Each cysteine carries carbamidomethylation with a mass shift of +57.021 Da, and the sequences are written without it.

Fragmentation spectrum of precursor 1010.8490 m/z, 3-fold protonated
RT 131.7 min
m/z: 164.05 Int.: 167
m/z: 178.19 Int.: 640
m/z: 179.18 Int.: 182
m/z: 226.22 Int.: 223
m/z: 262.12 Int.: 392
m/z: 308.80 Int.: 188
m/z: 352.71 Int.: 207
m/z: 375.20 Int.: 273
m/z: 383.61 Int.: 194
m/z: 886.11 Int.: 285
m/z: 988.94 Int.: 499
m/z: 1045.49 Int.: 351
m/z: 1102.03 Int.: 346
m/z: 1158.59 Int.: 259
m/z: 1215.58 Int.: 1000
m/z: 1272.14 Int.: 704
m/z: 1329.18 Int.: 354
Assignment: GGFLLLGGLLLHCCACGAVMRPPPGPGPR [90%]
Modifications: only the fixed ones; Chemical formula: C133H216N40O33S4; Calculated monoisotopic mass: 3029.5336 Da; Precursor error: -2.8 ppm; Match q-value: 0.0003; Protein: Monocarboxylate transporter 3 (SLC16A8, O95907); Protein positions: 175-203; Order not shown by the fragments: G1-F3, H12-R29
Peak labels:
m/z: 164.05 Int.: 167 <n/a>
m/z: 178.19 Int.: 640 <n/a>
m/z: 179.18 Int.: 182 <n/a>
m/z: 226.22 Int.: 223 <n/a>
m/z: 262.12 Int.: 392 <b(3)>
m/z: 308.80 Int.: 188 <n/a>
m/z: 352.71 Int.: 207 <n/a>
m/z: 375.20 Int.: 273 <b(4)>
m/z: 383.61 Int.: 194 <n/a>
m/z: 886.11 Int.: 285 <n/a>
m/z: 988.94 Int.: 499 <y(18)^2>
m/z: 1045.49 Int.: 351 <y(19)^2>
m/z: 1102.03 Int.: 346 <y(20)^2>
m/z: 1158.59 Int.: 259 <y(21)^2>
m/z: 1215.58 Int.: 1000 <y(23)^2>
m/z: 1272.14 Int.: 704 <y(24)^2>
m/z: 1329.18 Int.: 354 <n/a>

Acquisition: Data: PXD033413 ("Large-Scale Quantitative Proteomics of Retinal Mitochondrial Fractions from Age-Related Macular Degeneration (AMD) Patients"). The specimen is from Homo sapiens. Experimental condition: material: retinal pigment epithelium, organelle-enriched fraction; clinical group: early AMD (Minnesota Grading System stage 2). Cleavage enzyme: trypsin. Instrument for these spectra: Orbitrap Fusion Lumos.